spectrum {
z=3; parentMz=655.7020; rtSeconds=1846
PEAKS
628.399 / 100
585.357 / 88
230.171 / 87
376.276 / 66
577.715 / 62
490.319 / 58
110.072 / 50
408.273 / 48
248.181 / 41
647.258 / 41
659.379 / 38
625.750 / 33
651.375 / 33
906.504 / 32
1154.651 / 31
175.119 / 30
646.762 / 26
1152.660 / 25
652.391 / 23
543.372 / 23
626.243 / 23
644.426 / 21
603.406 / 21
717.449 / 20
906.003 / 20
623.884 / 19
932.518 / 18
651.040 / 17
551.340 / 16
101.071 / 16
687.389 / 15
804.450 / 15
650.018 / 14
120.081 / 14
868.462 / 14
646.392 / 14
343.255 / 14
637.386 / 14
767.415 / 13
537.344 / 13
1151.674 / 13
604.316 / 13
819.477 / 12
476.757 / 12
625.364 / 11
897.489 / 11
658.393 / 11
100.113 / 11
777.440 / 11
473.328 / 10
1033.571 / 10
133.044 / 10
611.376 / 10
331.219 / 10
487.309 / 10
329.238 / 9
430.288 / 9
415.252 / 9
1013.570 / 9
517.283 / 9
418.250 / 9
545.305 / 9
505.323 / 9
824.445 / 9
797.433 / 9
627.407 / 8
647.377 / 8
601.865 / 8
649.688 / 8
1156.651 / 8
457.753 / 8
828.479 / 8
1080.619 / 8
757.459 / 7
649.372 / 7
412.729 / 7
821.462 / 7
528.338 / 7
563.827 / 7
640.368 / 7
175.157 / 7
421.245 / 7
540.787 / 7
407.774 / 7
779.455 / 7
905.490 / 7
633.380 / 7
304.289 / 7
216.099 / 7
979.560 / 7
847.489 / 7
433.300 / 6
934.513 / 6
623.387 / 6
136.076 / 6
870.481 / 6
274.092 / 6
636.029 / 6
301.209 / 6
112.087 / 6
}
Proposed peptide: [TMT6plex]-VTITC[Carbamidomethyl]QTSQNINK[TMT6plex]
Posterior probability: 99%
Mods: a TMT 6/10/11-plex tag on the N-terminus, carbamidomethylation on C5 and a TMT 6/10/11-plex tag on K13 | Monoisotopic mass: 1964.0767 Da | Mass error: +3.8 ppm | Intensity explained: 23% | Bond coverage: 11 of 12 | Residues whose order the peaks leave open: S8-Q9
Interpreted peaks: 101.07 imm Q; 133.04 imm C(cam); 230.17 tag ion; 329.24 b1; 376.28 y1; 430.29 b2; 490.32 y2; 543.37 b3; 603.41 y3; 644.43 b4; 649.69 parent-H2O^3; 650.02 parent-NH3^3; 717.45 y4; 804.45 b5; 828.48 y5-NH3; 932.52 b6; 1033.57 b7

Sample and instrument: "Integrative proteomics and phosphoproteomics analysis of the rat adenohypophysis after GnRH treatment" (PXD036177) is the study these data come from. Sample species: Rattus norvegicus. Sample conditions: material: adenohypophysis; multiplexed conditions: negative control and GnRH (gonadorelin) treated. Digest: trypsin. Fragmentation: HCD; instrument: Q Exactive HF.